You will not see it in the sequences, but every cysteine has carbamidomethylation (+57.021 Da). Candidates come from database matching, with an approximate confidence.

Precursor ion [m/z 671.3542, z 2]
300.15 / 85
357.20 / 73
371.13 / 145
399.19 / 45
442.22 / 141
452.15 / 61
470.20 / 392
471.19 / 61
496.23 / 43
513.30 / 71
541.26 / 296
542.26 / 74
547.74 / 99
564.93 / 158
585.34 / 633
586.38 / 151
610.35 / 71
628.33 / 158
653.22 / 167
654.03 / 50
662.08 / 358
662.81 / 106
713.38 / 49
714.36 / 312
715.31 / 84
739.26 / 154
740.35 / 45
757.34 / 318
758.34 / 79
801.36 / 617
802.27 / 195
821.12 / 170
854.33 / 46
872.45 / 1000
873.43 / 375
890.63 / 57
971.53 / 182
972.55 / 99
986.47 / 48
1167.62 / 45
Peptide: LADAVASEPELAR
Estimated confidence: 99%
Formula: C57H96N16O21
Monoisotopic mass: 1340.6936 Da
Mass error: +0.2 ppm
Matched intensity: 82%
Source protein: Nuclear pore complex protein (CHLRE_10g425675v5, A0A2K3D9H2)
Location: 118-130
Species: Chlamydomonas reinhardtii
Precursor neutral mass: 1340.694 Da
What each peak is: [(585.34, "y5+"), (714.36, "y6+"), (801.36, "y7+"), (872.45, "y8+"), (971.53, "y9+"), (300.15, "b3+"), (371.13, "b4+"), (470.20, "b5+"), (541.26, "b6+"), (628.33, "b7+"), (757.34, "b8+"), (1167.62, "b12+"), (452.15, "b5-H2O+"), (610.35, "b7-H2O+"), (739.26, "b8-H2O+"), (442.22, "a5+"), (662.08, "p-H2O++"), (542.26, "b6+ iso1"), (586.38, "y5+ iso1"), (715.31, "y6+ iso1"), (758.34, "b8+ iso1"), (802.27, "y7+ iso1"), (873.43, "y8+ iso1"), (972.55, "y9+ iso1")]

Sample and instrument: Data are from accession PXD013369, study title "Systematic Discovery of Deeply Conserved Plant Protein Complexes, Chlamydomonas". The sample is from Chlamydomonas reinhardtii. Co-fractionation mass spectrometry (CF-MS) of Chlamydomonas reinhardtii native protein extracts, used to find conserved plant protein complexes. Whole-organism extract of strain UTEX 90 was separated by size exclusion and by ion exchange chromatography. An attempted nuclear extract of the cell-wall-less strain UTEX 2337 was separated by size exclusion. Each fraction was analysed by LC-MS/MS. Protease: trypsin. Fragment tolerance: 0.5 m/z.